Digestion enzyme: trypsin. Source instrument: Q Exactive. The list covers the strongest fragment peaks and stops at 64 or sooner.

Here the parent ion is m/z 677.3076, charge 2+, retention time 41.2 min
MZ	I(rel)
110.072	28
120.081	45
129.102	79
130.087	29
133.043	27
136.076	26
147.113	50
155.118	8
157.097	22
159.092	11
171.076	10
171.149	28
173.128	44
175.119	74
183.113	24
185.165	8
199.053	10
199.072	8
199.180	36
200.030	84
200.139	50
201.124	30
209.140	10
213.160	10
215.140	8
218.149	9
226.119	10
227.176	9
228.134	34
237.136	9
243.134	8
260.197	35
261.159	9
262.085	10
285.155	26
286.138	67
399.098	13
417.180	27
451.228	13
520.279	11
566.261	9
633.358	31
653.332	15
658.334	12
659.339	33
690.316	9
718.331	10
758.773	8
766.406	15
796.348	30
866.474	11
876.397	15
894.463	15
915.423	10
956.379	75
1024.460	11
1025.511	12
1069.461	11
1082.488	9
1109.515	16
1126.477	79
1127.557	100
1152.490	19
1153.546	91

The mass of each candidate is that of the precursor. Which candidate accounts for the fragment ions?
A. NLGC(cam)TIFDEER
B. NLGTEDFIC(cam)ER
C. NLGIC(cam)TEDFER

It's C: NLGIC(cam)TEDFER. Matched b and y fragment ions: 5 for A, 5 for B and 9 for C.

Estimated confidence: confident
Annotated peaks: 120.081: immonium F | 133.043: immonium C(cam) | 175.119: y1 | 200.139: a2 | 228.134: b2 | 285.155: b3 | 451.228: y3 | 566.261: y4 | 796.348: y6 | 956.379: y7 | 1069.461: y8 | 1126.477: y9